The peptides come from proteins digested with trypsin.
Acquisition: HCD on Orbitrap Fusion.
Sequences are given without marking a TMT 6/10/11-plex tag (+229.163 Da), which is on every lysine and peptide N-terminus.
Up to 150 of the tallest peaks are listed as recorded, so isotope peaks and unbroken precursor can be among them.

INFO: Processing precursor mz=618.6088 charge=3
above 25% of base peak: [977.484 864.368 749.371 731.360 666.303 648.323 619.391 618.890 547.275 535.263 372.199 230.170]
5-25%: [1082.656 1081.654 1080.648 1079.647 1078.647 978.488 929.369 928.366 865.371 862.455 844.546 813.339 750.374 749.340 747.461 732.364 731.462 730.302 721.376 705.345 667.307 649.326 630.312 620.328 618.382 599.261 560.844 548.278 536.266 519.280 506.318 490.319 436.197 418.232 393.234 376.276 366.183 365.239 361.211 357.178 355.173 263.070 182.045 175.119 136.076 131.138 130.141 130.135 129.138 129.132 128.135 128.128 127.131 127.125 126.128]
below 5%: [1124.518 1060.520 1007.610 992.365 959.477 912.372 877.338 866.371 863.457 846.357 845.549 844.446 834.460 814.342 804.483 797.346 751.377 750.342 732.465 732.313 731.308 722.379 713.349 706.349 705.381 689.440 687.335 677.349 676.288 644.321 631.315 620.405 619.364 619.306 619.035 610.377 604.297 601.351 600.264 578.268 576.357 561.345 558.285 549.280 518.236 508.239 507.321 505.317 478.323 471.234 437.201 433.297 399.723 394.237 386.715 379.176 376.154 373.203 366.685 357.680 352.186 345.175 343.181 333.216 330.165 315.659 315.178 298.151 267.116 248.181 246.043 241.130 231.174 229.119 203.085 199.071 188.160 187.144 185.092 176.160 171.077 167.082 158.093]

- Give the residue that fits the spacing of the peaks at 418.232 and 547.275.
  The residue matching the gap of 129.043 is glutamate (E), residue mass 129.043.

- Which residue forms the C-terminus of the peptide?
  Arginine, i.e. R.

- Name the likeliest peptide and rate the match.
  MGETTIDM[Oxidation]MYGGM[Oxidation]R (very high)

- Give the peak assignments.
  - 175.119: y1
- 379.176: y3
- 436.197: y4
- 599.261: y5
- 730.302: y6
- 877.338: y7
- 992.365: y8
- 361.211: b1
- 418.232: b2
- 547.275: b3
- 648.323: b4
- 749.371: b5
- 862.455: b6
- 977.484: b7
- 1124.518: b8
- 158.093: y1-NH3
- 315.178: y3-CH4SO
- 372.199: y4-CH4SO
- 535.263: y5-CH4SO
- 666.303: y6-CH4SO
- 813.339: y7-CH4SO
- 928.366: y8-CH4SO
- 630.312: b4-H2O
- 731.360: b5-H2O
- 844.446: b6-H2O
- 959.477: b7-H2O
- 1060.520: b8-CH4SO
- 333.216: a1
- 519.280: a3
- 620.328: a4
- 721.376: a5
- 834.460: a6
- 330.165: internal TID
- 376.154: internal IDM[Oxidation]
- 136.076: Y immonium
- 230.170: cleaved tag
- 126.128: reporter ion
- 127.125: reporter ion
- 127.131: reporter ion
- 128.128: reporter ion
- 128.135: reporter ion
- 129.132: reporter ion
- 129.138: reporter ion
- 130.135: reporter ion
- 130.141: reporter ion
- 131.138: reporter ion
- 231.174: cleaved tag isotope
- 373.203: y4-CH4SO isotope
- 437.201: y4 isotope
- 536.266: y5-CH4SO isotope
- 548.278: b3 isotope
- 549.280: b3 2nd isotope
- 600.264: y5 isotope
- 631.315: b4-H2O isotope
- 649.326: b4 isotope
- 667.307: y6-CH4SO isotope
- 722.379: a5 isotope
- 731.308: y6 isotope
- 732.313: y6 2nd isotope
- 732.364: b5-H2O isotope
- 750.374: b5 isotope
- 751.377: b5 2nd isotope
- 814.342: y7-CH4SO isotope
- 863.457: b6 isotope
- 929.369: y8-CH4SO isotope
- 978.488: b7 isotope
Probably co-isolated: YLLQGGK, charge 2, m/z 618.89; its peaks: y1 376.276, y2 433.297, y3 490.319, b2 506.318, y4 618.382, y5 731.462, b4 747.461, b5 804.483, y6 844.546